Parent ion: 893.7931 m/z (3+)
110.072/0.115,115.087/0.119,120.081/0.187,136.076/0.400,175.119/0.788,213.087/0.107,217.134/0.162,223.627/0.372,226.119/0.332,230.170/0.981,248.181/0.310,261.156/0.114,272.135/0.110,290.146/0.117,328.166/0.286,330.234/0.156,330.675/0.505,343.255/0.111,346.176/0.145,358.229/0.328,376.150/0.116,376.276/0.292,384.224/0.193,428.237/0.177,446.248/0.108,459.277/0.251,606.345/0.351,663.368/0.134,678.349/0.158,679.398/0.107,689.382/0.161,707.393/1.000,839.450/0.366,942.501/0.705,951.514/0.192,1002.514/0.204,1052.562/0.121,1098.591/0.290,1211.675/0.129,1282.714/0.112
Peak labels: y1 at 175.119; y2 at 290.146; y3 at 446.248; y3++ at 223.627; y5++ at 330.675; y11++ at 678.349; b1 at 358.229; b2 at 459.277; b3 at 606.345; b4 at 707.393; b6 at 951.514; b7 at 1052.562; y2-H2O at 272.135; y3-H2O at 428.237; b4-H2O at 689.382; a1 at 330.234; a4 at 679.398; PQ internal at 226.119; FTP-H2O internal at 328.166; FTP internal at 346.176; immonium F at 120.081; cleaved tag at 230.170
Peptide candidates:
1. (tmt)-QTFTPFTANSPQIEIDVDRDR, probability 0.99
Monoisotopic mass: 2678.3503 Da
Neutral mass: 2678.357 Da

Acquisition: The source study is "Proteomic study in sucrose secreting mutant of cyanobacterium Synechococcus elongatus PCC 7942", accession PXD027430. Taxon: Synechococcus elongatus PCC 7942 = FACHB-805. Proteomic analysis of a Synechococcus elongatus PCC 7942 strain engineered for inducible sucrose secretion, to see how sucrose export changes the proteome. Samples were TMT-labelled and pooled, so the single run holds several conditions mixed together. Sample details: strain: PCC 7942. Digestion enzyme: trypsin. The mass spectrometer was Q Exactive HF.